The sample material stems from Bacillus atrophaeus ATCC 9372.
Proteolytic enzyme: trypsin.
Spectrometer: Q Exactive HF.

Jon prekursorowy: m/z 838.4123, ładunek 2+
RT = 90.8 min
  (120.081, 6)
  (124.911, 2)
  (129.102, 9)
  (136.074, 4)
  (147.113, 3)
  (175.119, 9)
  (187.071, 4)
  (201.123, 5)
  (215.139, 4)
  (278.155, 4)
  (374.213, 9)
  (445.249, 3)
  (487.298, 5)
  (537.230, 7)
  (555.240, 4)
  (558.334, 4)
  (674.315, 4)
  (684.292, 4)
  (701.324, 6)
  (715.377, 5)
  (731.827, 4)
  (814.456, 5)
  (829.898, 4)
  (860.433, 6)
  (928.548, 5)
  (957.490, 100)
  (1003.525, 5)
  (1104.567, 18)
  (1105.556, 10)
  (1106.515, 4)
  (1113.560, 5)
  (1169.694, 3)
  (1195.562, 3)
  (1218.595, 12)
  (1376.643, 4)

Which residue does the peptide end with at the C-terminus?
Arginine [R].

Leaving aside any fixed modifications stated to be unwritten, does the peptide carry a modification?
No.

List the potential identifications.
LGEGTNFPGNMALGAAR
Estimated probability: 99%

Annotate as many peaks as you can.
175.119 [y1 +R] | 374.213 [y4 +GAA] | 487.298 [y5 +L] | 558.334 [y6 +A] | 860.433 [y9 +GNM] | 957.490 [y10 +P] | 1104.567 [y11 +F] | 1218.595 [y12 +N] | 555.240 [b6-NH3] | 701.324 [b7-H2O] | 829.898 [prec-NH3²⁺] | 187.071 [GE internal] | 120.081 [Imm-F]

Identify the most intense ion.
The ion y10 gives the peak at m/z 957.490; it corresponds to the last 10 residues (PGNMALGAAR), charge 1+.

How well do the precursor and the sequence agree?
Theory gives m/z 838.4147; the error is then -2.8 ppm.

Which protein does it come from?
beta-N-acetylhexosaminidase (BATR1942_19470, A0ABM5M3L6), residues 132 to 148.